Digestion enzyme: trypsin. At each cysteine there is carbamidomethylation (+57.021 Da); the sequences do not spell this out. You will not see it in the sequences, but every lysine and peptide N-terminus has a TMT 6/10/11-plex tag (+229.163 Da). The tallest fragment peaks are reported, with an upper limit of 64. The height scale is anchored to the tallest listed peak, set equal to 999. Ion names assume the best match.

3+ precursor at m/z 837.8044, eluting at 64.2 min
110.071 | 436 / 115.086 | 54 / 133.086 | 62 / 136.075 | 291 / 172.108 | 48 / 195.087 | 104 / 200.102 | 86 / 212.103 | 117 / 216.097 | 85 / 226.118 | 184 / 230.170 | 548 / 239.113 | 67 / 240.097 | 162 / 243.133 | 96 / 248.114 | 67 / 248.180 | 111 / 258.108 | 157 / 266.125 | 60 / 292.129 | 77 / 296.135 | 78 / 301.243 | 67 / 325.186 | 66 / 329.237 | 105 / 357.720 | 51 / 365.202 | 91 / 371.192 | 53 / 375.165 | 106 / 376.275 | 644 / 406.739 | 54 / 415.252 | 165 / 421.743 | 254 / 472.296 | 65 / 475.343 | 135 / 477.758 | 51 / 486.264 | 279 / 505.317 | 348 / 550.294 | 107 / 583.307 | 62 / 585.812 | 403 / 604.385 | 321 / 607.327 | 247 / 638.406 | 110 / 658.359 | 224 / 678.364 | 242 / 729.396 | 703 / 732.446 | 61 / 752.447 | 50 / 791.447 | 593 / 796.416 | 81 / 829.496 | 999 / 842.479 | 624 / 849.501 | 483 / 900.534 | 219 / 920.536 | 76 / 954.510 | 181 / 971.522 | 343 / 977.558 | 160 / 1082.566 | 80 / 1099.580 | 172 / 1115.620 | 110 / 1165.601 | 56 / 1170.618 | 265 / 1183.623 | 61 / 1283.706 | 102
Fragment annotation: 376.275 [y1 +K]; 505.317 [y2 +E]; 604.385 [y3 +V]; 732.446 [y4 +Q]; 829.496 [y5 +P]; 415.252 [y5(2+)]; 900.534 [y6 +A]; 1115.620 [y8 +SQ]; 472.296 [b2 +LE]; 658.359 [b4 +GE]; 729.396 [b5 +A]; 842.479 [b6 +L]; 971.522 [b7 +E]; 1099.580 [b8 +Q]; 1170.618 [b9 +A]; 1283.706 [b10 +I]; 357.720 [y4-H2O(2+)]; 406.739 [y5-NH3(2+)]; 172.108 [internal QA-CO]; 200.102 [internal QA]; 216.097 [internal SQ]; 226.118 [internal PQ]; 240.097 [internal EQ-H2O]; 243.133 [internal LE]; 258.108 [internal EQ]; 325.186 [internal PQV]; 371.192 [internal LEQ]; 230.170 [intact tag]
Best candidate: LEGEALEQAIISQAPQVEK
How sure: 99%
Modified residues: only the fixed ones | Molecular formula: C105[13C]8H189N25[15N]2O36 | Calculated mass: 2510.3998 Da | Bond coverage: 15 of 18 | Source protein: Tyrosine-protein kinase ZAP-70 (ZAP70, P43403) | Location: 133-151 | Protein's organism: Homo sapiens | Observed mass: 2510.391 Da | Stretches of unproven order: L1-E2, G3-E4, S12-Q13
Likely also present: VYDALYQTITHGAPNYVK (3+, m/z 837.79): 475.343 [y2]; 607.327 [b3]; 638.406 [y3]; 678.364 [b4]; 752.447 [y4]; 791.447 [b5]; 849.501 [y5]; 920.536 [y6]; 954.510 [b6]; 977.558 [y7]; 1082.566 [b7]; 1183.623 [b8]